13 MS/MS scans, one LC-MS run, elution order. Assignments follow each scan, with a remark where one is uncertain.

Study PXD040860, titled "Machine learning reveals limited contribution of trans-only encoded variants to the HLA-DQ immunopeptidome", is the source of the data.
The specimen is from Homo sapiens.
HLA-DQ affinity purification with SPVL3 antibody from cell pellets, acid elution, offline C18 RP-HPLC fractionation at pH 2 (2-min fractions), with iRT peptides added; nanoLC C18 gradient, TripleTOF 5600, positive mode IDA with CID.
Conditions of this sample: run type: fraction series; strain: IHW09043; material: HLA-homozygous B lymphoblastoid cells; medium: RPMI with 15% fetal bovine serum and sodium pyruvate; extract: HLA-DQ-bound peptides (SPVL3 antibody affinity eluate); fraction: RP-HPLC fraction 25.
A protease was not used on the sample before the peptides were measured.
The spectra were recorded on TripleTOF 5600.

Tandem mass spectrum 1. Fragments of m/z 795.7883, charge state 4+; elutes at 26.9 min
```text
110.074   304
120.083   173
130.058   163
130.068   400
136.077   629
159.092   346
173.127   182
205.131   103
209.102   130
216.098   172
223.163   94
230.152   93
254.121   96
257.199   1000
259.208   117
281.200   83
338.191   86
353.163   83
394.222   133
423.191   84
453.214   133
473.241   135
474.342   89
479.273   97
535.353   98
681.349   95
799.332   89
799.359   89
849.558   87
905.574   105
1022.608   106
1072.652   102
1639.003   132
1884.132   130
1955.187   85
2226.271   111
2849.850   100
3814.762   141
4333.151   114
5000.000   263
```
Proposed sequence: none found

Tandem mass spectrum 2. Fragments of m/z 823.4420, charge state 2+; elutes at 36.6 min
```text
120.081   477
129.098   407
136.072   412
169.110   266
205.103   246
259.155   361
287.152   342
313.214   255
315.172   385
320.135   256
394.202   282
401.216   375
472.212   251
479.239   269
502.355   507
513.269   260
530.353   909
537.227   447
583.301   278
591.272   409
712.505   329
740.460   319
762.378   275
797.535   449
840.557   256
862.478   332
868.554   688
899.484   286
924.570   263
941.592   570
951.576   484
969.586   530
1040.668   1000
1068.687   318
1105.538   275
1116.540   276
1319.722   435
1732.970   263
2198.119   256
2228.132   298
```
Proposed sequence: RFILPIGATVNMDGAA
Posterior probability: 90%
Annotation:
immonium F: 120.08
b2-NH3: 287.15
internal TVN: 315.17
a4: 502.36
b4: 530.35
a6: 712.51
b6: 740.46
b7: 797.54
a8: 840.56
b8: 868.55
b9-H2O: 951.58
b9: 969.59
a10: 1040.67
b10: 1068.69
y12: 1116.54

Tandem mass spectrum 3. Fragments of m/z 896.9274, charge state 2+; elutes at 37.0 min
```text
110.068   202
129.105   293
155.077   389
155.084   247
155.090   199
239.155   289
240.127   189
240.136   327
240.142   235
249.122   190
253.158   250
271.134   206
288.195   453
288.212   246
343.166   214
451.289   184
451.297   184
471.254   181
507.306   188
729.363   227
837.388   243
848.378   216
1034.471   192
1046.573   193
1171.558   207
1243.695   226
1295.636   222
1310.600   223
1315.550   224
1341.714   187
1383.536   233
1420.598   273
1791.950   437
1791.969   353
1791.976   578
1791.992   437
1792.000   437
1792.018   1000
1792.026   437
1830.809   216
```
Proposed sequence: GPVTQEFWDNLEKET
Posterior probability: 90%
Annotation:
b2: 155.08
b14++: 837.39
y7: 848.38
y8: 1034.47
y10: 1310.60
y11-H2O: 1420.60

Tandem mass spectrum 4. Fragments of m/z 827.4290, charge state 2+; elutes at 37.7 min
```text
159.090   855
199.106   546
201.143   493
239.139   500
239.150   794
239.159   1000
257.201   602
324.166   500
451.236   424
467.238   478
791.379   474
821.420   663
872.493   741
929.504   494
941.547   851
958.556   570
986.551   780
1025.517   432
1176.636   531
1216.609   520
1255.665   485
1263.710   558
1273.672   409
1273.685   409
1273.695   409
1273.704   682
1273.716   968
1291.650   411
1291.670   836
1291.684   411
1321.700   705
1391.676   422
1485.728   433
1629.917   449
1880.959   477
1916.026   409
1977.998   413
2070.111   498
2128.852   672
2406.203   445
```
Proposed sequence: GFQPSRSIIFASWSA
Posterior probability: 60%
Annotation:
immonium W: 159.09
a9: 958.56
b9: 986.55
b12-H2O: 1273.67
b12: 1291.68
y12: 1321.70

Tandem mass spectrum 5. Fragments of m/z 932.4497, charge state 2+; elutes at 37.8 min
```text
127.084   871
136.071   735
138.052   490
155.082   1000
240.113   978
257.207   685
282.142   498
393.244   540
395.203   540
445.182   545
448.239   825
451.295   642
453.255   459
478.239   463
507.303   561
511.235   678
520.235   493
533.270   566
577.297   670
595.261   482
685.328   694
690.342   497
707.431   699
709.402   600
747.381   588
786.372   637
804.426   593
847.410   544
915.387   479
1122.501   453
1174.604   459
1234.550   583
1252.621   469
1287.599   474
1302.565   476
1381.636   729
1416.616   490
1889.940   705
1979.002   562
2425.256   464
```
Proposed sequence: GPVTQEFWDNLEKETA
Posterior probability: 90%
Annotation:
a2: 127.08
b2: 155.08
y4: 448.24
y5: 577.30
b6-NH3: 595.26
y6: 690.34
y7-H2O: 786.37
y7: 804.43
y10-H2O: 1234.55
y10: 1252.62
b11: 1287.60
y11: 1381.64
b12: 1416.62

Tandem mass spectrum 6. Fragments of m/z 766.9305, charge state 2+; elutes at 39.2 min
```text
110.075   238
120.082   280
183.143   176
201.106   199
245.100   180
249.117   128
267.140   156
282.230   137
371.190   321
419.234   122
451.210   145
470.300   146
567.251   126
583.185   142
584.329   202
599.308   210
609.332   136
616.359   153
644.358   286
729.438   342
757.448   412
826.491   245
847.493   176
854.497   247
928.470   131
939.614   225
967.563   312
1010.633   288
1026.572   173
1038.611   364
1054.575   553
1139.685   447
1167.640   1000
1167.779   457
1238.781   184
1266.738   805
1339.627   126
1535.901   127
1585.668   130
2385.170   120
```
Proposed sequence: IPVSRGFPIAEVFT
Posterior probability: 90%
Annotation:
immonium F: 120.08
a2: 183.14
y2-H2O: 249.12
y2: 267.14
a3: 282.23
b8-NH3++: 419.23
b11++: 584.33
internal PVSRGF: 644.36
a7: 729.44
b7: 757.45
a8: 826.49
b8: 854.50
b9: 967.56
a10: 1010.63
b10: 1038.61
b11: 1167.64
b12: 1266.74

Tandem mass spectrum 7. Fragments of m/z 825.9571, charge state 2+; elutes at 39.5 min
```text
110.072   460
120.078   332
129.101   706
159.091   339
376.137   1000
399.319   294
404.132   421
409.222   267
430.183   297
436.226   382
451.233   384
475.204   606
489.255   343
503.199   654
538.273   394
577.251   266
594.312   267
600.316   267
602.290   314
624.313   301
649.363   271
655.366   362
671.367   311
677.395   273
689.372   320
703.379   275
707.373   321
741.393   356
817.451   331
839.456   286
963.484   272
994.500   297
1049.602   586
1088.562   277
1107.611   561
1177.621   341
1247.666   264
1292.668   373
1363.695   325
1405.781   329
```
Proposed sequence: [Gln->pyro-Glu]-QVKNFVASHIANILN
Posterior probability: 90%
Annotation:
immonium H: 110.07
immonium F: 120.08
internal ASHI: 409.22
b4-NH3: 436.23
b9-NH3++: 489.26
b5: 600.32
b13++: 703.38
prec-NH3++: 817.45
b8-H2O: 839.46
b9: 994.50
b10: 1107.61
b12: 1292.67
b13: 1405.78

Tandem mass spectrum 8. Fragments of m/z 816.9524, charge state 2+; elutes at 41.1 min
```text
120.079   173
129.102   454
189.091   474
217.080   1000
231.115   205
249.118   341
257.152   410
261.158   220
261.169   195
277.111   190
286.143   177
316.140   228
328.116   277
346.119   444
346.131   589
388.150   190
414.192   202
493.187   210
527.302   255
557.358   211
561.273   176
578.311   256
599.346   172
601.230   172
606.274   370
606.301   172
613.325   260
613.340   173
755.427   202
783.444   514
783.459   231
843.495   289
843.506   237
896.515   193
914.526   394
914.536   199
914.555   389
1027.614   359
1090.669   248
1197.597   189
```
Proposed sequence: SEEFLIAGKLQDGLL
Posterior probability: 90%
Annotation:
immonium F: 120.08
a2: 189.09
b2: 217.08
internal DGL: 286.14
b3-H2O: 328.12
b3: 346.12
internal LQDG: 414.19
b4: 493.19
b5: 606.27
y8: 843.50
y9-H2O: 896.52
y9: 914.53
y10: 1027.61

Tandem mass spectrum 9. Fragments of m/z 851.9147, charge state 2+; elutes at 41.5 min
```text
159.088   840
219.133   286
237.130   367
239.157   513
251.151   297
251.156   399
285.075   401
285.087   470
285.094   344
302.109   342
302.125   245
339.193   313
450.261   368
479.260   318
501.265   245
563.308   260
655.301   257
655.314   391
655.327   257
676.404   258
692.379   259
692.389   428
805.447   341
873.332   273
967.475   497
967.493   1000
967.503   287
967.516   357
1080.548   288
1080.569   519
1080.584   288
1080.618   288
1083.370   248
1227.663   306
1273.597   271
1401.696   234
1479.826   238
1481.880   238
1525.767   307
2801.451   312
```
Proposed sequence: WDSSFLGGVVHLEAGE
Posterior probability: 90%
Annotation:
a1: 159.09
b2: 302.11
internal VHLE: 479.26
y6: 655.30
y10: 967.49
y11: 1080.57
y12: 1227.66
y14: 1401.70

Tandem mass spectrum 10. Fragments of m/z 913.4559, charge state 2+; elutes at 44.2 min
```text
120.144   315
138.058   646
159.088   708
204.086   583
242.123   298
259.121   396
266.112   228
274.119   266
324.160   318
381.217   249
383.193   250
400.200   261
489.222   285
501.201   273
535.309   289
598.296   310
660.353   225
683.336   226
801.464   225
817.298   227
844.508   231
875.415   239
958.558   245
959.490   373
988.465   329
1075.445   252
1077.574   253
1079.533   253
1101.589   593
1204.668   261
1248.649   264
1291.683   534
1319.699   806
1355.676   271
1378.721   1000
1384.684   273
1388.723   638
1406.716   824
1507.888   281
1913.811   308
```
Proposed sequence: DGFQPSRSIIFASWSAG
Posterior probability: 90%
Annotation:
y5-H2O: 489.22
b12++: 660.35
b8: 875.42
b9: 988.47
b10: 1101.59
b11: 1248.65
a12: 1291.68
b12: 1319.70
y13: 1378.72
b13-H2O: 1388.72
b13: 1406.72

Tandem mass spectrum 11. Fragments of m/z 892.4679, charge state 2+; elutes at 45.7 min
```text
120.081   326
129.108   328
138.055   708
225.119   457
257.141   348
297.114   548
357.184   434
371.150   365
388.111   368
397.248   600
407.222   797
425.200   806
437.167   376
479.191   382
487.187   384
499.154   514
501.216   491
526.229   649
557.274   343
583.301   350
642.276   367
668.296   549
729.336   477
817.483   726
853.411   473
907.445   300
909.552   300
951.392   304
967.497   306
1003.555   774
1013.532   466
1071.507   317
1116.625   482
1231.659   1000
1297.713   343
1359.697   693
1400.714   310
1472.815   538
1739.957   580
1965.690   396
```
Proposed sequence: [Gln->pyro-Glu]-QEAIQDLWQWRKSL
Posterior probability: 90%
Annotation:
internal IQD: 357.18
b4: 425.20
b6: 668.30
y6: 817.48
y7: 1003.56
y8: 1116.63
y9: 1231.66
y10: 1359.70
y11: 1472.82

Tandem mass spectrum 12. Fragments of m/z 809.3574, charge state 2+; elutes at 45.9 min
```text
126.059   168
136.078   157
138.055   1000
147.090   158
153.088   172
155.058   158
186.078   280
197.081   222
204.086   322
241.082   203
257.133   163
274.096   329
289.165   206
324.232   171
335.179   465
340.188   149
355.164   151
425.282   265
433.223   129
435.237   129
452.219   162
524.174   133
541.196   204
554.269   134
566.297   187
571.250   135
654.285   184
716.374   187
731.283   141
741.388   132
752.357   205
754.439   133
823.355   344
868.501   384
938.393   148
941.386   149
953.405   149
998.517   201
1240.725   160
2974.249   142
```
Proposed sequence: unassigned

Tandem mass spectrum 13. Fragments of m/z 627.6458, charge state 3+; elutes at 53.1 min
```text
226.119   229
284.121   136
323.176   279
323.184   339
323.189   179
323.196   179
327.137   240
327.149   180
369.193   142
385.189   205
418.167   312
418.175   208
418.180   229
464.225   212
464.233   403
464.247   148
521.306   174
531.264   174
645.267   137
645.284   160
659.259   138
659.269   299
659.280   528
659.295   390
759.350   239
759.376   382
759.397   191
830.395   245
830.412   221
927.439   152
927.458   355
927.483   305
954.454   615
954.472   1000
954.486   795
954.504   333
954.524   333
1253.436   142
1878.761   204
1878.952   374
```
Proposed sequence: VPVPQFGGGDPADIIHDF
Posterior probability: 90%
Annotation:
internal DPA: 284.12
internal GGDP: 327.14
y3: 418.18
y8++: 464.23
b5: 521.31
y4: 531.26
y6: 759.38
y7: 830.41
y8: 927.46
b10: 954.47